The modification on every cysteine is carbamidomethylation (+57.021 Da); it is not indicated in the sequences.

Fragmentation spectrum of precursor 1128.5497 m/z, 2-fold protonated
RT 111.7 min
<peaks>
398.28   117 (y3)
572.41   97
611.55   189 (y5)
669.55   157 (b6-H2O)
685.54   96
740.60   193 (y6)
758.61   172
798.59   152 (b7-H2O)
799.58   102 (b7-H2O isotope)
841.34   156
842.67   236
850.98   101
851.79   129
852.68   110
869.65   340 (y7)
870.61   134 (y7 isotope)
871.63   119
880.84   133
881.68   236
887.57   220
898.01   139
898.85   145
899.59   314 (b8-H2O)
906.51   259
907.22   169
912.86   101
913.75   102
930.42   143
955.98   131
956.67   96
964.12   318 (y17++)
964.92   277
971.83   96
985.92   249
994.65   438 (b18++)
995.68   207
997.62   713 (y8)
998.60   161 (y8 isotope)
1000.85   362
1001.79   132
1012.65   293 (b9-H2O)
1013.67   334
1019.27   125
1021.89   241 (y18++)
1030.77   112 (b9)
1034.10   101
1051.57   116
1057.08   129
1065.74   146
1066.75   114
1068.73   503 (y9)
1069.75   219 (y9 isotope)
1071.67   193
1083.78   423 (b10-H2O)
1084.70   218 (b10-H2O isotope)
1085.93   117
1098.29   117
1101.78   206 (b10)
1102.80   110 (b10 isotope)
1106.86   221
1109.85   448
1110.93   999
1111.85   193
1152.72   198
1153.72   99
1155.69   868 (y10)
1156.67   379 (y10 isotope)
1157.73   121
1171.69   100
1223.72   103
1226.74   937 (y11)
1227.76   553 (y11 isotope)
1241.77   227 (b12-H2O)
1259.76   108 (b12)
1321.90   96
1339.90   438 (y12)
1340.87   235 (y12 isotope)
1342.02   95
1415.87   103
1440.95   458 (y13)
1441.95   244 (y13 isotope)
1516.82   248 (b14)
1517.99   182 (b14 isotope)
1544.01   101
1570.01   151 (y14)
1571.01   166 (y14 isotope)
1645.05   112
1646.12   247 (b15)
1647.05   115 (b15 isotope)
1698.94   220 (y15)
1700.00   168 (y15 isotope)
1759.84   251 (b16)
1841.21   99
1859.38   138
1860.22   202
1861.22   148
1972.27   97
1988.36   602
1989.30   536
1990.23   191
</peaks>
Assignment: TIDDLEETLASAKEENVEIH 99%
Bonds covered: 16 of 19
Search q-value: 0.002
Precursor neutral mass: 2255.085 Da
Peptide ends: one end was not made by the enzyme
Stretches of unproven order: T1-I2, D4-L5, I19-H20

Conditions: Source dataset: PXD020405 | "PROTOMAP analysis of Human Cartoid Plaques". Sample from Homo sapiens. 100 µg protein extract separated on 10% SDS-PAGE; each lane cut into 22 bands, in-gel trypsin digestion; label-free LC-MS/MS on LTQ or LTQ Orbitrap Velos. Conditions of this sample: material: carotid atherosclerotic plaque tissue; clinical group: carotid atherosclerosis; method: SDS-PAGE in-gel tryptic digest, label-free LC-MS/MS; fraction: gel band 14. The digestion used trypsin. The experiment used CID for fragmentation. Fragment m/z values are accurate only to about 0.5.